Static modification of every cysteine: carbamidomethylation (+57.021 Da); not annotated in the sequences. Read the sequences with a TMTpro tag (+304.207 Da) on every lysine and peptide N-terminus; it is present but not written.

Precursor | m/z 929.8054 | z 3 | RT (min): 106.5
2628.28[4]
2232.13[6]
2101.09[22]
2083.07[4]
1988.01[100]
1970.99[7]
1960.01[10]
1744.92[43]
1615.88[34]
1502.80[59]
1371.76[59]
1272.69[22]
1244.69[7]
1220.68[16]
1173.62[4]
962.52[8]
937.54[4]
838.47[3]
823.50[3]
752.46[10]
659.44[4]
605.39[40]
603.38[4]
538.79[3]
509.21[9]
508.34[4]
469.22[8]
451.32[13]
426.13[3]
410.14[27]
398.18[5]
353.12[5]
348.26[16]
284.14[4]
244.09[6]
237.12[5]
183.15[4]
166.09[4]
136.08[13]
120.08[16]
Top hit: SAIRDDNPVVMLENELMYGVAF - secure, 99%
Mods: only the fixed ones
Intensity explained: 70%
Bonds covered: 13 of 21
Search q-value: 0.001
From protein: Pyruvate dehydrogenase E1 component subunit beta, mitochondrial (Pdhb, P49432)
Residues: 189-210
Taxon: Rattus norvegicus
Measured neutral mass: 2786.394 Da
Termini: one end was not made by the enzyme
Residues whose order the peaks leave open: S1-D6, N14-E15, Y18-V20
Peak annotations:
166.09: y(1)
237.12: y(2)
962.52: b(6)
538.79: b(7)^2
1173.62: b(8)
1272.69: b(9)
1371.76: b(10)
1502.80: b(11)
1615.88: b(12)
1744.92: b(13)
1988.01: b(15)
2101.09: b(16)
2232.13: b(17)
1970.99: b(15)-NH3
2083.07: b(16)-H2O
1244.69: a(9)
1960.01: a(15)
244.09: internal EN
120.08: imm F
136.08: imm Y

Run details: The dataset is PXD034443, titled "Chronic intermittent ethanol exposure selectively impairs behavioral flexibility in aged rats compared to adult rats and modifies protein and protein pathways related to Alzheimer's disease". The material is from Rattus norvegicus. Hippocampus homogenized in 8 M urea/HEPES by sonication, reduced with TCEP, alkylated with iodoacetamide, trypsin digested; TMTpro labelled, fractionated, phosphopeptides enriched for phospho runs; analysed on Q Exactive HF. Sample details: material: hippocampus; time: aged (70 weeks old at start); tmt mix: ethanol gavage and water gavage rats; fraction: 21. For digestion, trypsin was used. Mass spectrometer: Q Exactive HF.